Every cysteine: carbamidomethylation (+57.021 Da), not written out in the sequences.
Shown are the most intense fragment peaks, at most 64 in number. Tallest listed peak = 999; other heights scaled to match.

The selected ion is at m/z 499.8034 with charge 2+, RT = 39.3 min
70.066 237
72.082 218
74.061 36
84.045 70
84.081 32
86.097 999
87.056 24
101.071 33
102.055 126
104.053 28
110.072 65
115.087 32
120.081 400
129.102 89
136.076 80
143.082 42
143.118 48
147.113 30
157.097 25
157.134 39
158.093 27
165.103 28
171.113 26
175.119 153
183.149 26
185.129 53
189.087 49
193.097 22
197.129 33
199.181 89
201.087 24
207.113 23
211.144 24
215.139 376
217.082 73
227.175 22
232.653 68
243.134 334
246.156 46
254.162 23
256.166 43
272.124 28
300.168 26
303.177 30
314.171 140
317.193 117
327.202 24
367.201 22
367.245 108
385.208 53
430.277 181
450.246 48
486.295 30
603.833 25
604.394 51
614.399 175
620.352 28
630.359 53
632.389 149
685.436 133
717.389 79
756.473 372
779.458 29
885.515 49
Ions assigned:
175.119 → y1 +R
246.156 → y2 +A
317.193 → y3 +A
430.277 → y4 +L
614.399 → y6 +LA
685.436 → y7 +A
756.473 → y8 +A
885.515 → y9 +E
243.134 → b2 +LE
314.171 → b3 +A
385.208 → b4 +A
158.093 → y1-NH3
300.168 → y3-NH3
367.201 → b4-H2O
215.139 → a2
115.087 → int(AA-CO)
143.082 → int(AA)
157.134 → int(AL-CO)
185.129 → int(AL)
201.087 → int(EA)
256.166 → int(AAL)
272.124 → int(EAA)
327.202 → int(AALA)
84.045 → imm(E-H2O)
86.097 → imm(L/I)
102.055 → imm(E)
Proposed peptide: LEAALALAAR
Probability correct: 99%
Other contenders: n/a
Elemental formula: C44H79N13O13 | Calculated monoisotopic mass: 997.5920 Da | Mass error: +0.2 ppm | Matched intensity: 60% | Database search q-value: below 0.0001 | Species: Cupriavidus necator

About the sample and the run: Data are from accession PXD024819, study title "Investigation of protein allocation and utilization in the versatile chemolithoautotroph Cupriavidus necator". Taxonomy: Cupriavidus necator H16. Recorded for this sample: strain: H16 (DSM 428); genome: GCA_000009285.2; material: whole cells; setting: chemostat steady state; medium: minimal medium, ammonium limitation (fructose carbon source); dilution rate: 0.25 per hour. Digestion: trypsin. The instrument in this experiment was Q Exactive HF; ions were fragmented by HCD.